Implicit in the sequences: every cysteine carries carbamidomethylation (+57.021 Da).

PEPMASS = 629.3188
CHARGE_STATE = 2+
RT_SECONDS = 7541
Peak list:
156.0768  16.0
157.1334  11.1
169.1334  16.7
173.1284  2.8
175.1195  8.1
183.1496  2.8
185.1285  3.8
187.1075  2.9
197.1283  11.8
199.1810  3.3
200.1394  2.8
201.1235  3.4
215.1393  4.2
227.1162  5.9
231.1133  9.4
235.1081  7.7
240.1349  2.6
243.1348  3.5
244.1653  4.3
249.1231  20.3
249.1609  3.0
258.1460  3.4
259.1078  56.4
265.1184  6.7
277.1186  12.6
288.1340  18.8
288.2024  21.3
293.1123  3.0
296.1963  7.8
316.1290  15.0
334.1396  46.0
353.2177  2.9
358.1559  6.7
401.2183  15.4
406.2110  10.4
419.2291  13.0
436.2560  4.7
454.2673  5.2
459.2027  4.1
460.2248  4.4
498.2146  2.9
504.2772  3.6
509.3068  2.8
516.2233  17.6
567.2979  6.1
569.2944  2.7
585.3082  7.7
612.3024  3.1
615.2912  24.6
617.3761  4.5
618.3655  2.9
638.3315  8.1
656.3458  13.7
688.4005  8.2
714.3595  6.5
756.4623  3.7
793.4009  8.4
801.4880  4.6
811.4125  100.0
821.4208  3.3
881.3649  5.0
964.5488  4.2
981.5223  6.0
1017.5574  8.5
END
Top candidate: EFGIPVVGTMAH (prob. 0.99)
Chemical formula: C57H88N14O16S; Calculated mass: 1256.6223 Da; Share of listed intensity explained: 63%; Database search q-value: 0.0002; From protein: Nicotinate phosphoribosyltransferase (aq_1056, O67155); Residues: 187-198; Species: Aquifex aeolicus; Precursor neutral mass: 1256.623 Da; Peptide ends: one end was not made by the enzyme
Peak labels: 156.0768 [y1], 169.1334 [int(PV-CO)], 197.1283 [int(PV)], 227.1162 [y2], 240.1349 [int(VGT-H2O)], 249.1231 [a2], 258.1460 [int(VGT)], 259.1078 [b2-H2O], 277.1186 [b2], 296.1963 [int(PVV)], 316.1290 [b3-H2O], 334.1396 [b3], 353.2177 [int(PVVG)], 358.1559 [y3], 406.2110 [y8^2], 454.2673 [int(PVVGT)], 459.2027 [y4], 498.2146 [y5-H2O], 516.2233 [y5], 585.3082 [int(PVVGTM)], 615.2912 [y6], 714.3595 [y7], 793.4009 [y8-H2O], 811.4125 [y8], 981.5223 [y10]

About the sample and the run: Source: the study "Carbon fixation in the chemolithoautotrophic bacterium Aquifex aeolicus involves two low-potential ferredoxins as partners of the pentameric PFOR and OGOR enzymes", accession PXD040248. The sample was sourced from Aquifex aeolicus. The sample: strain: VF5; material: cells; medium: SME mineral medium with thiosulfate under H2/CO2; time: late exponential phase; extract: total protein extract (5% SDS), S-Trap digestion. Protein cleavage by trypsin. Peptides were fragmented with HCD and the spectra were recorded on Q Exactive.